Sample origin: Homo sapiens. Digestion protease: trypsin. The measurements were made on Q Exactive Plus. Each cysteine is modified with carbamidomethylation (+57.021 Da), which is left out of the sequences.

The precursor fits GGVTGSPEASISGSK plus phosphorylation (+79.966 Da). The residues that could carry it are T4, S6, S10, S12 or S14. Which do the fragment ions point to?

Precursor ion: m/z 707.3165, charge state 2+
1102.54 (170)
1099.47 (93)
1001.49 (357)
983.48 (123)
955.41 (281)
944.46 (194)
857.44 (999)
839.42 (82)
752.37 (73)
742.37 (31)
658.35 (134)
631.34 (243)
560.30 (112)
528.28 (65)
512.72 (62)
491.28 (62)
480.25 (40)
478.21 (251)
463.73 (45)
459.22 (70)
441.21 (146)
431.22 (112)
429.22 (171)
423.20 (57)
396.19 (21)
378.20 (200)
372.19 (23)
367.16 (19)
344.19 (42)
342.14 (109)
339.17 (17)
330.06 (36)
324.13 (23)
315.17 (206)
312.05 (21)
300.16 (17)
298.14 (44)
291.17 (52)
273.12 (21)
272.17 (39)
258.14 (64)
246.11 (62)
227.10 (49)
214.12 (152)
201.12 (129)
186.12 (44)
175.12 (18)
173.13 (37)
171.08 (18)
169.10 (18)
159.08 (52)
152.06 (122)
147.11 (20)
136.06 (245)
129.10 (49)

Compatible with y(4)+ at 378.20 and y(5)+ at 491.28: S10. Not compatible: S12. S10, not S6, is consistent with b(6)+ at 459.22, y(9)++ at 478.21 and y(9)+ at 955.41. Fits S10, not S14: y(3)+ at 291.17, y(4)+ at 378.20 and y(5)+ at 491.28. The location is S10: GGVTGSPEAS[Phospho]ISGSK.

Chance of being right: 99%
Peak identities:
ion	m/z
y(1)-H2O+	129.10
y(1)+	147.11
int. TG	159.08
int. VT-CO	173.13
a(3)+	186.12
int. VT	201.12
b(3)+	214.12
int. PE	227.10
int. TGS	246.11
int. GVT	258.14
y(3)+	291.17
int. PEA	298.14
b(4)+	315.17
a(5)+	344.19
b(5)+	372.19
y(4)+	378.20
y(9)-H3PO4++	429.22
a(6)+	431.22
b(6)-H2O+	441.21
b(6)+	459.22
y(9)++	478.21
y(5)+	491.28
y(10)-H2O++	512.72
y(6)-H3PO4+	560.30
y(7)-H3PO4+	631.34
y(9)-H3PO4+	857.44
y(10)-H3PO4+	944.46
y(9)+	955.41
y(11)-H3PO4+	1001.49
y(11)+	1099.47
y(12)-H3PO4+	1102.54